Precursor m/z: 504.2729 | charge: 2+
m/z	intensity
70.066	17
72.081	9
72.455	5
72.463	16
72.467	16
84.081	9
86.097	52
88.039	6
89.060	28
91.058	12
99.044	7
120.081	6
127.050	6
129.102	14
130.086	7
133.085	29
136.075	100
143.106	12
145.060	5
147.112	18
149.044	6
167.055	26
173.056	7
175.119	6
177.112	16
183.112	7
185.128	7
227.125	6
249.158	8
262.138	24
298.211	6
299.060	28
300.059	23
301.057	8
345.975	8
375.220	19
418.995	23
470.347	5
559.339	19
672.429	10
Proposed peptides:
- DGYLAILDK (0.99)
Chemical formula: C46H74N10O15
Monoisotopic mass: 1006.5335 Da
Bond coverage: 6 of 8
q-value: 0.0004
From protein: Putative Outer membrane chaperone Skp (NITMOv2_3538, A0A0K2GG53)
Location: 140-148
Taxon: Nitrospira moscoviensis
Stretches of unproven order: D1-G2, A5-I6
Fragment matches:
immonium Y	136.08
immonium L/I	86.10
y2	262.14
y5	559.34
y3	375.22
y1	147.11
y1-H2O	129.10
y6	672.43
immonium K-NH3	84.08
y1-NH3	130.09
int LA	185.13
b2	173.06
int LAI	298.21
a1	88.04
a2	145.06

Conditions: Sample origin: Nitrospira moscoviensis. Conditions of this sample: run type: fraction series; strain: M-1; genome: NZ_CP011801.1; material: cells; medium: NOB mineral salts medium with nitrite; setting: membrane bioreactor, steady state; extract: soluble protein fraction, high pH reversed-phase fractionated; fraction: high pH fraction 3. The protease here was trypsin. Source instrument: Q Exactive.